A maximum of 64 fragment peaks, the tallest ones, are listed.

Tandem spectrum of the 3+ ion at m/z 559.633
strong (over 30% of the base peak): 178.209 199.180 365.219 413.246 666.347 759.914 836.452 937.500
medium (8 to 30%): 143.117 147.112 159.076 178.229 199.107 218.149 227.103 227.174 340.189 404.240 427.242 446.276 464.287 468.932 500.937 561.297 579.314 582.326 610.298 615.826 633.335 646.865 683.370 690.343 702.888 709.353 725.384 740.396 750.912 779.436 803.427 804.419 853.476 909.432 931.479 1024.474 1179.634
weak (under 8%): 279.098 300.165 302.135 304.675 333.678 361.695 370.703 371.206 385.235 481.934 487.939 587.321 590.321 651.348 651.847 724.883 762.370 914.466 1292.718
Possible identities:
1) SAPELK(gg)TGISDVFAK, 0.99
Modifications: a diglycine remnant of ubiquitin on K6 | Molecular formula: C74H121N19O25 | Monoisotopic mass: 1675.8781 Da | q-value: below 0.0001 | Protein: Nucleolin (NCL, P19338) | Location: 319-333 | Taxon: Homo sapiens
Fragment matches: 147.112: y1, 159.076: b2, 199.107: internal PE-CO, 218.149: y2, 227.103: internal PE, 302.135: internal SDV, 333.678: y6²⁺, 340.189: internal PEL, 361.695: b6-H2O²⁺, 365.219: y3, 370.703: b6²⁺, 446.276: y4-H2O, 464.287: y4, 561.297: y5-H2O, 579.314: y5, 582.326: internal PELK(gg), 590.321: y10²⁺, 646.865: y11²⁺, 666.347: y6, 683.370: internal PELK(gg)T, 740.396: b6, 750.912: y13-H2O²⁺, 759.914: y13²⁺, 779.436: y7, 836.452: y8, 937.500: y9, 1179.634: y10, 1292.718: y11

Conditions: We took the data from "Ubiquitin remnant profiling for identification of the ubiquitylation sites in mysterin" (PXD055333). Species: Homo sapiens. The sample: strain: HEK293T; material: cells; genotype: mysterin RING finger and ATPase mutant (H4014N/K2426A/K2775A) overexpression; extract: K-ε-GG ubiquitin remnant peptide enrichment. Digest: trypsin. Note that the data were acquired on Orbitrap Fusion Lumos with HCD fragmentation.